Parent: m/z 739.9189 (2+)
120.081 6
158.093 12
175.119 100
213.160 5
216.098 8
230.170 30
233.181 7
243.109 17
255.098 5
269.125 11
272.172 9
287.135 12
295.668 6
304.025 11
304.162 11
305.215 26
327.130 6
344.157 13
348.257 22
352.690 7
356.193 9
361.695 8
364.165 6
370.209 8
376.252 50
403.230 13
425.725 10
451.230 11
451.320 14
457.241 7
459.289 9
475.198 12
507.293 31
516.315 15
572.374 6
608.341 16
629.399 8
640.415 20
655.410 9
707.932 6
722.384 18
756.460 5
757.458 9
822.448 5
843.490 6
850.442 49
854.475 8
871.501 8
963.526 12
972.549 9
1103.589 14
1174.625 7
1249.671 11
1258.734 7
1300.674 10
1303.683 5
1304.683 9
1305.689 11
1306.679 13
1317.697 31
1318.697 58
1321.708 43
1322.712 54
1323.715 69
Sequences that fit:
1) (tmtpro)-AMTNQILVER (prob. 99%)
Theoretical neutral mass: 1477.8247 Da
Precursor error: -1.0 ppm
Backbone bonds with an ion: 9 of 9
From protein: Carbamoyl-phosphate synthase [ammonia], mitochondrial (Cps1, P07756)
Protein positions: 615-624
Taxon: Rattus norvegicus
Neutral mass: 1477.823 Da
Specificity: one end was not made by the enzyme
Peaks accounted for:
y1-NH3 158.093
y1 175.119
y2-NH3 287.135
y2 304.162
whole tag 305.215
TNQ internal 344.157
a1 348.257
NQI internal 356.193
b1 376.252
y3 403.230
TNQI internal 457.241
MTNQ internal 475.198
b2 507.293
y4 516.315
b3 608.341
y5 629.399
b4 722.384
y6 757.458
a5 822.448
b5 850.442
y7-NH3 854.475
y7 871.501
b6 963.526
y8 972.549
y9 1103.589

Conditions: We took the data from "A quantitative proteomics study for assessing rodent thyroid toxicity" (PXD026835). Sample organism: Rattus norvegicus. Experimental condition: strain: Wistar (RjHan:WI), male; material: liver; fraction: 1. enzyme=trypsin. Which instrument and fragmentation? Q Exactive HF and HCD.